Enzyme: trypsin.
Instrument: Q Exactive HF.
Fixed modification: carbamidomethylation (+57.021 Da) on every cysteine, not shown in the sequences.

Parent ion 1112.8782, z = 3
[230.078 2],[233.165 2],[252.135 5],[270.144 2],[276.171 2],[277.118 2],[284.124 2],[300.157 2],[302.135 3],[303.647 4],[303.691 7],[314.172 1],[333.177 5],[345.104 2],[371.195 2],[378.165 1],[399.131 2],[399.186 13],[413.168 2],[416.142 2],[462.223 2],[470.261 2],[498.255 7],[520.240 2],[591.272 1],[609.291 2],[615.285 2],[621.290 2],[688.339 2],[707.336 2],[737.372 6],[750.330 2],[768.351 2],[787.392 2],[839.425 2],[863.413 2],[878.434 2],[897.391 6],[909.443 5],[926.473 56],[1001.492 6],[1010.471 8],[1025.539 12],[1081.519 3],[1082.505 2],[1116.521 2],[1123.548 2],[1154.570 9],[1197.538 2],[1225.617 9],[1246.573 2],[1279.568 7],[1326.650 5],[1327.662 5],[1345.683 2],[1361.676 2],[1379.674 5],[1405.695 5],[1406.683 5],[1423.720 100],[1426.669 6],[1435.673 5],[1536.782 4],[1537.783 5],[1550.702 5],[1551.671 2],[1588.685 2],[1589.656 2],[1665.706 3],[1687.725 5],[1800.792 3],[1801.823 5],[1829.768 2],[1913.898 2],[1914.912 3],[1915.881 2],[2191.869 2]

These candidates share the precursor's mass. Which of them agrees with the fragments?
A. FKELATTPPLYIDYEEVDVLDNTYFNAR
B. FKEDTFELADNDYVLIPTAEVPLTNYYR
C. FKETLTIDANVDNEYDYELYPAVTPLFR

B, namely FKEDTFELADNDYVLIPTAEVPLTNYYR.

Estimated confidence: 0.99
Peaks accounted for:
ion	m/z
internal DN	230.08
internal PTA-H2O	252.14
internal PTA	270.14
b2	276.17
internal FE	277.12
internal TAE-H2O	284.12
internal LAD	300.16
internal TAE	302.14
internal ELA	314.17
internal DND	345.10
internal TFE	378.17
internal PTAE	399.19
internal ADND	416.14
internal PTAEV	498.26
b4	520.24
y4	615.29
b5	621.29
b6	768.35
b7	897.39
y7-NH3	909.44
y7	926.47
b8	1010.47
y8	1025.54
b9	1081.52
y9	1154.57
y10	1225.62
y11	1326.65
y11 isotope	1327.66
b24^2	1361.68
y12-H2O	1405.70
y12-NH3	1406.68
y12	1423.72
y13	1536.78
y13 isotope	1537.78
b13	1588.69
b14	1687.73
b16	1913.90
b16 isotope	1914.91